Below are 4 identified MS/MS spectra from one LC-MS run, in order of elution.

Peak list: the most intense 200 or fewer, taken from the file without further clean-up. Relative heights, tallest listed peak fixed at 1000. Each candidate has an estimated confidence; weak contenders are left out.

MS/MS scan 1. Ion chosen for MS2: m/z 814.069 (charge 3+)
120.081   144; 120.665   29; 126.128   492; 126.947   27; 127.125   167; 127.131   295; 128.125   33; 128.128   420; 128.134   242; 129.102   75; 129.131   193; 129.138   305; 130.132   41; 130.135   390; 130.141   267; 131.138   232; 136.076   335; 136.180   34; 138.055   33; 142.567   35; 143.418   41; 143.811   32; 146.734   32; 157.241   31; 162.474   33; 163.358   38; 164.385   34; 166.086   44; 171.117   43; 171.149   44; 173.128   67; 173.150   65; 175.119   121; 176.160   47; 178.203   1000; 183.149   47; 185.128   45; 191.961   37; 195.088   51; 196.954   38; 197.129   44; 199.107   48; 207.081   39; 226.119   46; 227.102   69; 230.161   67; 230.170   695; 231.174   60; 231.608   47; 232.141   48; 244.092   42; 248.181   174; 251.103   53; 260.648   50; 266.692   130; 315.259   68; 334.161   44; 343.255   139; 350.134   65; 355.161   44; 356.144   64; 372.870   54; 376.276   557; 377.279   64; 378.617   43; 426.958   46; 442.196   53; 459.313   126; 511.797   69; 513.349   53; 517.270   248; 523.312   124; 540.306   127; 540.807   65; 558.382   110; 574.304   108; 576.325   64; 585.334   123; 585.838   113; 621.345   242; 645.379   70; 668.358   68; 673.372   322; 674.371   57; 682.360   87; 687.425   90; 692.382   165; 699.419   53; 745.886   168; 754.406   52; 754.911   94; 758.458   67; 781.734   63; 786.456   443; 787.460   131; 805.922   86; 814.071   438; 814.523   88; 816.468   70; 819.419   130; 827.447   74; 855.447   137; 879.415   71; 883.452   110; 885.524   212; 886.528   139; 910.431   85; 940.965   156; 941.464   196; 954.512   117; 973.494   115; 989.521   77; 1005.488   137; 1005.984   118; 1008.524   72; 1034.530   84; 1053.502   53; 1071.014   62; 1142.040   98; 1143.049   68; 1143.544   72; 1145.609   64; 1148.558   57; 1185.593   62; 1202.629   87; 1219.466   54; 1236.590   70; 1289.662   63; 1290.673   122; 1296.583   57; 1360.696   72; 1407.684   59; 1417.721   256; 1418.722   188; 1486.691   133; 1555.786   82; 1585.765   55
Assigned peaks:
- 376.276: y1
- 266.692: y2^2
- 517.270: y6^2
- 1148.558: y7
- 343.255: b1
- 621.345: b3
- 692.382: b4
- 855.447: b5
- 954.512: b6
- 315.259: a1
- 827.447: a5
- 136.076: imm(Y)
- 230.170: whole tag
- 126.128: reporter ion
- 127.125: reporter ion
- 127.131: reporter ion
- 128.125: reporter ion
- 128.128: reporter ion
- 128.134: reporter ion
- 129.131: reporter ion
- 129.138: reporter ion
- 130.132: reporter ion
- 130.135: reporter ion
- 130.141: reporter ion
- 131.138: reporter ion
- 231.174: whole tag+i
- 377.279: y1+i
Proposed peptide: (tmt)-LYDAYVSYSDC(cam)PEDRK(tmt) isolated at M+1
Confidence: secure
Other candidates: none
Modified residues: a TMT 6/10/11-plex tag on the N-terminus, carbamidomethylation on C11 and a TMT 6/10/11-plex tag on K16
Molecular formula: C102[13C]8H165N23[15N]2O35S
Order not fixed by the main ion series: Y2-D3, S7-S9, C11-D14

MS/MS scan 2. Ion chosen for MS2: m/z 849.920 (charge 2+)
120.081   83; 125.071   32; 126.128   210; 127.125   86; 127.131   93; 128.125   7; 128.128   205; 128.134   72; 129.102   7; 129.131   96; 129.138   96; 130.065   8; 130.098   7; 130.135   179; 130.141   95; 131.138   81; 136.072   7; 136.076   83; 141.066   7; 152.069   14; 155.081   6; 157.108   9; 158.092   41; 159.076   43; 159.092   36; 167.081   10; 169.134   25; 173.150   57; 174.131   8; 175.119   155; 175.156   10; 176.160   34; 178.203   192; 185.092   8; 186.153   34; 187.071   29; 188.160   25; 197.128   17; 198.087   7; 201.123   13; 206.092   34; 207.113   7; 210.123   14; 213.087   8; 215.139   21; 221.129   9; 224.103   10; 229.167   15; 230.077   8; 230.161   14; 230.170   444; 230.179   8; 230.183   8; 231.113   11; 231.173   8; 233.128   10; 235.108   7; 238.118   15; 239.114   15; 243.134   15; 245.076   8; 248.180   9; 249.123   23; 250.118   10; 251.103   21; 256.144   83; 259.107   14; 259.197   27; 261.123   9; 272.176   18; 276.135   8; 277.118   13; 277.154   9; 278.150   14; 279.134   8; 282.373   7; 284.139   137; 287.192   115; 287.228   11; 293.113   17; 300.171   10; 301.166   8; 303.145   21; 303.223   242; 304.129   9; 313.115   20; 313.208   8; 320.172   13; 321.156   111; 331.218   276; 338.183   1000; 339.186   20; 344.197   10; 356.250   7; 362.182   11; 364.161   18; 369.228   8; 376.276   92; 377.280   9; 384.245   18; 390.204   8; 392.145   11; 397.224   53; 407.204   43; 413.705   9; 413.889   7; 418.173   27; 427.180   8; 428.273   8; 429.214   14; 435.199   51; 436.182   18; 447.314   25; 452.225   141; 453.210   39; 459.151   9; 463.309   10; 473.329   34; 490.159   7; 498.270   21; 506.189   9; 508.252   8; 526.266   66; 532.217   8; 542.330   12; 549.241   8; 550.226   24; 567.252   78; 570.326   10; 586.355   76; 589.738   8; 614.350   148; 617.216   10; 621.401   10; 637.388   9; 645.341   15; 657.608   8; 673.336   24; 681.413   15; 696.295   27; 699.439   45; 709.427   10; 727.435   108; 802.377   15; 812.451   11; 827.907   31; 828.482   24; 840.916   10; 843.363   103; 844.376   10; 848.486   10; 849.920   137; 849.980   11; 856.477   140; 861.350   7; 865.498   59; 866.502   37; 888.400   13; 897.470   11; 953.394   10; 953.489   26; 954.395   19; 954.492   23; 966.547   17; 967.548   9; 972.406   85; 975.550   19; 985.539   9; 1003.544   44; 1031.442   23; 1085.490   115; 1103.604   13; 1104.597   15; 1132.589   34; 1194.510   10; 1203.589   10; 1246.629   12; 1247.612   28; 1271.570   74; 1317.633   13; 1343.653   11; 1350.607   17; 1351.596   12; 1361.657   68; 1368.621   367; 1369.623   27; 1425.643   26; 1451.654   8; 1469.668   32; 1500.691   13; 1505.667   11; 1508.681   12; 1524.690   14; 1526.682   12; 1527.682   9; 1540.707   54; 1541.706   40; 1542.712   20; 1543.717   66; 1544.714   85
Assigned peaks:
- 175.119: y1
- 338.183: y2
- 453.210: y3
- 567.252: y4
- 696.295: y5
- 843.363: y6
- 972.406: y7
- 1085.490: y8
- 1271.570: y9
- 1368.621: y10
- 331.218: b1
- 428.273: b2
- 614.350: b3
- 727.435: b4
- 856.477: b5
- 1003.544: b6
- 1132.589: b7
- 1246.629: b8
- 1361.657: b9
- 157.108: y1-18
- 158.092: y1-17
- 320.172: y2-18
- 321.156: y2-17
- 435.199: y3-18
- 436.182: y3-17
- 549.241: y4-18
- 550.226: y4-17
- 954.395: y7-18
- 1350.607: y10-18
- 709.427: b4-18
- 985.539: b6-18
- 1343.653: b9-18
- 303.223: a1
- 586.355: a3
- 699.439: a4
- 828.482: a5
- 975.550: a6
- 1104.597: a7
- 840.916: precursor-18^2
- 849.920: precursor^2
- 215.139: internal-IE-28
- 230.077: internal-NN(deam)
- 243.134: internal-IE
- 249.123: internal-EF-28
- 256.144: internal-PW-28
- 259.107: internal-EF-18
- 272.176: internal-WI-28
- 277.118: internal-EF
- 284.139: internal-PW
- 300.171: internal-WI
- 390.204: internal-IEF
- 397.224: internal-PWI
- 429.214: internal-WIE
- 506.189: internal-FENN(deam)
- 526.266: internal-PWIE
- 673.336: internal-PWIEF
- 802.377: internal-PWIEFE
- 120.081: imm(F)
- 136.076: imm(Y)
- 159.092: imm(W)
- 230.170: whole tag
- 126.128: reporter ion
- 127.125: reporter ion
- 127.131: reporter ion
- 128.125: reporter ion
- 128.128: reporter ion
- 128.134: reporter ion
- 129.131: reporter ion
- 129.138: reporter ion
- 130.135: reporter ion
- 130.141: reporter ion
- 131.138: reporter ion
- 339.186: y2+i
- 1369.623: y10+i
Proposed peptide: (tmt)-TPWIEFENN(deam)YR
Confidence: probable
Other candidates: (tmt)-TPWIEFEN(deam)NYR [outside chance]
Modified residues: a TMT 6/10/11-plex tag on the N-terminus and deamidation on N9
Molecular formula: C76[13C]4H112N17[15N]O23
Order not fixed by the main ion series: none

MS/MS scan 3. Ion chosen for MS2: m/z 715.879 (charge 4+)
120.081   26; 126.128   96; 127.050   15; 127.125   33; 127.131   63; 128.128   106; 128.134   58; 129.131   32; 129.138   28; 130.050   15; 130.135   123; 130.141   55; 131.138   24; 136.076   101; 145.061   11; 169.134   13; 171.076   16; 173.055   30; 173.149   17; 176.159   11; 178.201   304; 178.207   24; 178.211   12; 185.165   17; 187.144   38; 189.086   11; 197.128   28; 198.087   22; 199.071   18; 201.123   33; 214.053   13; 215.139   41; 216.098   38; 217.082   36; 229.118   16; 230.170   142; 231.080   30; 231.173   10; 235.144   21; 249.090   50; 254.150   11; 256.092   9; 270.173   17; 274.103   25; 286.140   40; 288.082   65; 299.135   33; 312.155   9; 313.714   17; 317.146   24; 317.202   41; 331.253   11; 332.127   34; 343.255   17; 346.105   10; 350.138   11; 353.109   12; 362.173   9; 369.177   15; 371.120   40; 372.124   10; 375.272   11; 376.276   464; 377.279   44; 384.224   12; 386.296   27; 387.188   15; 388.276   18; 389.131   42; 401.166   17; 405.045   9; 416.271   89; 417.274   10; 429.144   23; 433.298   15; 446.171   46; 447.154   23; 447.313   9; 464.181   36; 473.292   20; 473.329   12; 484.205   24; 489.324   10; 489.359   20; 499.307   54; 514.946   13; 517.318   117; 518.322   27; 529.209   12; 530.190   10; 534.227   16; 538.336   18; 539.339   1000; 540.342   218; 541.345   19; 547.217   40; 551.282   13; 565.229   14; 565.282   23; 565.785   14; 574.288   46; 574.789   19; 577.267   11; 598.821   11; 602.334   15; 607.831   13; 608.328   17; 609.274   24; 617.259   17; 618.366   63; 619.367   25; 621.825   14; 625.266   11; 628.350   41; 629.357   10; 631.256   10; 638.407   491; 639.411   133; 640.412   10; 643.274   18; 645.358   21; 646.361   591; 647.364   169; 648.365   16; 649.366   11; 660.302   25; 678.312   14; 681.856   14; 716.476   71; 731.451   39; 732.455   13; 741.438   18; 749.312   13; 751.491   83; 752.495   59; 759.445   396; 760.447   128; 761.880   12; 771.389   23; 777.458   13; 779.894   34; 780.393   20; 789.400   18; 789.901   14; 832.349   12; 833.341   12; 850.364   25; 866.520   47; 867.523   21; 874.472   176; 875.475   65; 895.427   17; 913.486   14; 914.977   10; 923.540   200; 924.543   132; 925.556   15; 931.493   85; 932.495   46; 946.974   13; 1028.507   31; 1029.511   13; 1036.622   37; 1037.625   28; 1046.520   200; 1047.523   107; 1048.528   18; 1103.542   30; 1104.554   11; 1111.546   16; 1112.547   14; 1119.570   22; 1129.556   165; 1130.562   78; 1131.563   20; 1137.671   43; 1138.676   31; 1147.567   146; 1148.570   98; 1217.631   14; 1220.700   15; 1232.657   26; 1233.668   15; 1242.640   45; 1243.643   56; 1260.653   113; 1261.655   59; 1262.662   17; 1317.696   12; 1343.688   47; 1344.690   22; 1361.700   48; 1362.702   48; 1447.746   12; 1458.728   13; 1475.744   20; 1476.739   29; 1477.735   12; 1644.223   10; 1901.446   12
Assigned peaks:
- 376.276: y1
- 539.339: y2
- 270.173: y2^2
- 638.407: y3
- 751.491: y4
- 866.520: y5
- 923.540: y6
- 1036.622: y7
- 1137.671: y8
- 317.202: b1
- 416.271: b2
- 517.318: b3
- 646.361: b4
- 759.445: b5
- 874.472: b6
- 931.493: b7
- 1046.520: b8
- 1147.567: b9
- 1260.653: b10
- 1361.700: b11
- 1475.744: b12
- 499.307: b3-18
- 628.350: b4-18
- 741.438: b5-18
- 913.486: b7-18
- 1028.507: b8-18
- 1129.556: b9-18
- 1242.640: b10-18
- 1343.688: b11-18
- 1458.728: b12-17
- 388.276: a2
- 489.324: a3
- 618.366: a4
- 731.451: a5
- 1119.570: a9
- 1232.657: a10
- 1447.746: a12
- 145.061: internal-N(deam)G-28
- 173.055: internal-N(deam)G
- 187.144: internal-TI-28
- 189.086: internal-DT-28
- 197.128: internal-TI-18
- 198.087: internal-TN-18
- 199.071: internal-DT-18
- 201.123: internal-VT
- 215.139: internal-TI
- 216.098: internal-TN
- 217.082: internal-DT
- 229.118: internal-LN(deam)
- 231.080: internal-TM(ox)-18
- 249.090: internal-TM(ox)
- 256.092: internal-GDT-18
- 274.103: internal-GDT
- 286.140: internal-LN(deam)G
- 288.082: internal-N(deam)GD
- 299.135: internal-TNT-18
- 317.146: internal-TNT
- 332.127: internal-TM(ox)T-18
- 350.138: internal-TM(ox)T
- 362.173: internal-M(ox)TL
- 387.188: internal-GDTI
- 389.131: internal-N(deam)GDT
- 401.166: internal-LN(deam)GD
- 464.181: internal-TNTM(ox)
- 136.076: imm(Y)
- 230.170: whole tag
- 126.128: reporter ion
- 127.125: reporter ion
- 127.131: reporter ion
- 128.128: reporter ion
- 128.134: reporter ion
- 129.131: reporter ion
- 129.138: reporter ion
- 130.135: reporter ion
- 130.141: reporter ion
- 131.138: reporter ion
- 231.173: whole tag+i
- 377.279: y1+i
- 417.274: b2+i
- 518.322: b3+i
- 540.342: y2+i
- 541.345: y2+2i
- 619.367: a4+i
- 629.357: b4-18+i
- 639.411: y3+i
- 640.412: y3+2i
- 647.364: b4+i
- 648.365: b4+2i
- 649.366: b4+3i
- 732.455: a5+i
- 752.495: y4+i
- 760.447: b5+i
- 867.523: y5+i
- 875.475: b6+i
- 924.543: y6+i
- 932.495: b7+i
- 1029.511: b8-18+i
- 1037.625: y7+i
- 1047.523: b8+i
- 1048.528: b8+2i
- 1130.562: b9-18+i
- 1131.563: b9-18+2i
- 1138.676: y8+i
- 1148.570: b9+i
- 1233.668: a10+i
- 1243.643: b10-18+i
- 1261.655: b10+i
- 1262.662: b10+2i
- 1344.690: b11-18+i
- 1362.702: b11+i
- 1476.739: b12+i
- 1477.735: b12+2i
Proposed peptide: (tmt)-SVTELN(deam)GDTITNTM(ox)TLGDIVYK(tmt)
Confidence: secure
Other candidates: none
Modified residues: a TMT 6/10/11-plex tag on the N-terminus, deamidation on N6, oxidation on M14 and a TMT 6/10/11-plex tag on K22
Molecular formula: C118[13C]8H208N26[15N]2O44S
Order not fixed by the main ion series: T13-M14

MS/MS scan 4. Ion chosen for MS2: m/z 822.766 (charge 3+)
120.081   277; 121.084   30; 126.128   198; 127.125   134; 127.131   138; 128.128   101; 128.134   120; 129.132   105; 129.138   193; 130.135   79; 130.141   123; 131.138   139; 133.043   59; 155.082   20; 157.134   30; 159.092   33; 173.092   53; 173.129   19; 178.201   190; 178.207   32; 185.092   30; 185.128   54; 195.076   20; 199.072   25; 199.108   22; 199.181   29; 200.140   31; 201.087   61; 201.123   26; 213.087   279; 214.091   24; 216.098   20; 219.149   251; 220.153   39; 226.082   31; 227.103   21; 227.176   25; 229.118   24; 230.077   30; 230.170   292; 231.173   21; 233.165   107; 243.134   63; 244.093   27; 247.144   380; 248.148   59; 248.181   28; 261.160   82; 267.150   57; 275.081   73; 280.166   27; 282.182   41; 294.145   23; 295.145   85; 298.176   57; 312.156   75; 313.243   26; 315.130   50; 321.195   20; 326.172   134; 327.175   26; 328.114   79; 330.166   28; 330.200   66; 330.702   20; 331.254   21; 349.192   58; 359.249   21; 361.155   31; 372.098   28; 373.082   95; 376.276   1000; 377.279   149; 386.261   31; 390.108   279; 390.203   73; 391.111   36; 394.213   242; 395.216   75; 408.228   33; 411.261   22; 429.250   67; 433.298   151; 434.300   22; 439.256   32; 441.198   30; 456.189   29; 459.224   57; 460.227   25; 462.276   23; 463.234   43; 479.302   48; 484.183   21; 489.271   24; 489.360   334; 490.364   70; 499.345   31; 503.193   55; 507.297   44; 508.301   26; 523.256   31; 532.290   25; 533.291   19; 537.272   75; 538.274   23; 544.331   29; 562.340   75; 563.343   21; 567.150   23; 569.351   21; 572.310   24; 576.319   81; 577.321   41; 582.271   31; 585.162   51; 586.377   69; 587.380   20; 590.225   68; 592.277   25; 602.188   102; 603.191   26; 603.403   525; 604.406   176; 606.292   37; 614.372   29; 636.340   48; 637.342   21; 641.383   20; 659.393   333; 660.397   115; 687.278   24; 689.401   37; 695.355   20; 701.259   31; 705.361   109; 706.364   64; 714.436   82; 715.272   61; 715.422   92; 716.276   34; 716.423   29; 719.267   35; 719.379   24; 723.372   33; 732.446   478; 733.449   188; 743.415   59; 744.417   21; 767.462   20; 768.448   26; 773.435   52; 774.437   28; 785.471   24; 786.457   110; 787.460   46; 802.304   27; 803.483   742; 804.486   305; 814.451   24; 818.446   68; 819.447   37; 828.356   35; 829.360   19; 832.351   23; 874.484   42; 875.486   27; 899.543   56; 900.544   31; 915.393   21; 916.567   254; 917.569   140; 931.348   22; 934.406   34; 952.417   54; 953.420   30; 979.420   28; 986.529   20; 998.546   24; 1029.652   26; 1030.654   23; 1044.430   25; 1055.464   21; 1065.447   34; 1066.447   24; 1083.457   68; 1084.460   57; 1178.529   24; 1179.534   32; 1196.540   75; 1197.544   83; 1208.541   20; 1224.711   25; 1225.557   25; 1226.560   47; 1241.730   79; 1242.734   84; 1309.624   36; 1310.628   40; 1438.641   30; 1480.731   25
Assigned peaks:
- 376.276: y1
- 489.360: y2
- 603.403: y3
- 732.446: y4
- 803.483: y5
- 916.567: y6
- 1029.652: y7
- 1241.730: y9
- 247.144: b2
- 394.213: b3
- 507.297: b4
- 636.340: b5
- 723.372: b6
- 1225.557: b10
- 359.249: y1-17
- 586.377: y3-17
- 714.436: y4-18
- 715.422: y4-17
- 785.471: y5-18
- 786.457: y5-17
- 899.543: y6-17
- 1224.711: y9-17
- 705.361: b6-18
- 818.446: b7-18
- 1208.541: b10-17
- 219.149: a2
- 479.302: a4
- 157.134: internal-IA-28
- 173.092: internal-AE-28
- 173.129: internal-SI-28
- 185.092: internal-DP-28
- 185.128: internal-IA
- 199.181: internal-II-28
- 201.087: internal-AE
- 201.123: internal-SI
- 213.087: internal-DP
- 216.098: internal-EN-28
- 226.082: internal-EN-18
- 227.176: internal-II
- 229.118: internal-DI
- 230.077: internal-ND
- 233.165: internal-FI-28
- 243.134: internal-IE
- 244.093: internal-EN
- 261.160: internal-FI
- 267.150: internal-FF-28
- 275.081: internal-C(cam)N
- 295.145: internal-FF
- 312.156: internal-IES-18
- 315.130: internal-AEN
- 326.172: internal-PDI
- 328.114: internal-DPD
- 330.166: internal-IES
- 361.155: internal-SIC(cam)
- 390.108: internal-C(cam)ND
- 390.203: internal-FIE
- 408.228: internal-FFI
- 439.256: internal-PDII
- 441.198: internal-DPDI
- 503.193: internal-IC(cam)ND
- 537.272: internal-FFIE
- 120.081: imm(F)
- 133.043: imm(C(cam))
- 230.170: whole tag
- 126.128: reporter ion
- 127.125: reporter ion
- 127.131: reporter ion
- 128.128: reporter ion
- 128.134: reporter ion
- 129.132: reporter ion
- 129.138: reporter ion
- 130.135: reporter ion
- 130.141: reporter ion
- 131.138: reporter ion
- 121.084: imm(F)+i
- 214.091: internal-DP+i
- 220.153: a2+i
- 231.173: whole tag+i
- 248.148: b2+i
- 327.175: internal-PDI+i
- 377.279: y1+i
- 391.111: internal-C(cam)ND+i
- 395.216: b3+i
- 490.364: y2+i
- 508.301: b4+i
- 538.274: internal-FFIE+i
- 587.380: y3-17+i
- 604.406: y3+i
- 637.342: b5+i
- 706.364: b6-18+i
- 716.423: y4-17+i
- 733.449: y4+i
- 787.460: y5-17+i
- 804.486: y5+i
- 819.447: b7-18+i
- 900.544: y6-17+i
- 917.569: y6+i
- 1030.654: y7+i
- 1242.734: y9+i
Proposed peptide: VFFIESIC(cam)NDPDIIAENIK(tmt)
Confidence: secure
Other candidates: none
Modified residues: carbamidomethylation on C8 and a TMT 6/10/11-plex tag on K19
Molecular formula: C109[13C]4H177N24[15N]O34S
Order not fixed by the main ion series: V1-F2, I7-D10, P11-D12

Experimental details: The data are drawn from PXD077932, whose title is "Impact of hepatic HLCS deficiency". The sample material stems from Mus musculus. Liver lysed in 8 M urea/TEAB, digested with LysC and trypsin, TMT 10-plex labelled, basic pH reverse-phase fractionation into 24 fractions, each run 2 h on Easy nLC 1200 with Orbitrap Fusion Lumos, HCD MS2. Sample conditions: run type: fraction series; material: liver; genotype: Hlcs floxed; time: 24 h fasted; tmt mix: eGFP-injected control and iCre-injected Hlcs liver knockout; fraction: 2. Peptides were generated by digestion with trypsin. Acquisition: HCD on Orbitrap Fusion Lumos.